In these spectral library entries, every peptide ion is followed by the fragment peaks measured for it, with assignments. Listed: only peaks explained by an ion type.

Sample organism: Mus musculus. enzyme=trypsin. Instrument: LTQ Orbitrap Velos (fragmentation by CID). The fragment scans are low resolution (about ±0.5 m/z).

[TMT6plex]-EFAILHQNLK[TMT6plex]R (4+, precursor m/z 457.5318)
175.1;36 "y1"
342.4;345 "y6+++"
359.2;35 "b1"
380.1;304 "y7+++ or y4++"
417.8;198 "y8+++"
444.2;334 "y5++"
471.0;47 "b6++"
506.3;98 "b2"
507.3;28 "b2 M+1"
512.8;999 "y6++"
551.9;156 "b10+++"
569.4;546 "y7++"
577.3;413 "b3"
578.3;133 "b3 M+1"
592.0;28 "b8++"
625.9;84 "y8++"
690.4;364 "b4"
691.4;149 "b4 M+1"
803.5;96 "b5"
804.5;54 "b5 M+1"
How sure: confident, 99%

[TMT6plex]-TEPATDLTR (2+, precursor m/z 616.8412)
331.1;86 "b1"
371.2;24 "y3-H2O"
389.3;584 "y3"
390.1;23 "y3 M+1"
432.2;69 "a2"
442.3;23 "b2-H2O"
460.2;432 "b2"
461.1;23 "b2 M+1"
487.3;29 "y4-NH3"
504.3;30 "y4"
607.9;312 "precursor-H2O++"
628.3;47 "b4"
711.4;31 "b5-H2O"
729.4;47 "b5"
773.4;499 "y7"
774.3;47 "y7 M+1"
826.4;40 "b6-H2O"
844.4;999 "b6"
845.3;51 "b6 M+1"
884.4;25 "y8-H2O"
902.5;86 "y8"
957.5;153 "b7"
1040.5;35 "b8-H2O"
1058.6;112 "b8"
How sure: confident, 99%

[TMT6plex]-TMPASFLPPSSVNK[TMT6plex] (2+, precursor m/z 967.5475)
331.2;84 "b1"
376.3;73 "y1"
462.3;207 "b2"
490.3;122 "y2"
602.3;38 "a4"
630.5;79 "b4"
676.5;47 "y4"
717.5;156 "b5"
763.4;57 "y5"
836.4;108 "a6"
846.4;157 "b6-H2O"
860.5;127 "y6"
864.3;543 "b6"
865.4;146 "b6 M+1"
939.6;95 "y7-H2O"
949.5;190 "a7"
957.5;999 "y7"
977.5;496 "b7"
978.6;110 "b7 M+1"
1070.8;191 "y8"
1074.5;48 "b8"
1304.6;54 "y10"
1305.5;40 "y10 M+1"
1375.7;45 "y11"
1472.7;470 "y12"
1473.9;101 "y12 M+1"
1603.9;58 "y13"
How sure: confident, 99%

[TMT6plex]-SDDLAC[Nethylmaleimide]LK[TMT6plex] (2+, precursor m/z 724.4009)
376.2;143 "y1"
432.3;293 "b2"
489.4;136 "y2"
547.3;999 "b3"
548.2;64 "b3 M+1"
660.3;156 "b4"
713.3;31 "b5-H2O"
715.3;231 "precursor-H2O++"
717.4;214 "y3"
731.4;96 "b5"
770.5;74 "y4-H2O"
788.4;223 "y4"
789.3;44 "y4 M+1"
901.5;967 "y5"
902.5;122 "y5 M+1"
959.4;150 "b6"
998.6;50 "y6-H2O"
1016.4;381 "y6"
1017.5;56 "y6 M+1"
1072.5;127 "b7"
1073.5;43 "b7 M+1"
1113.6;32 "y7-H2O"
1131.6;72 "y7"
How sure: confident, 99%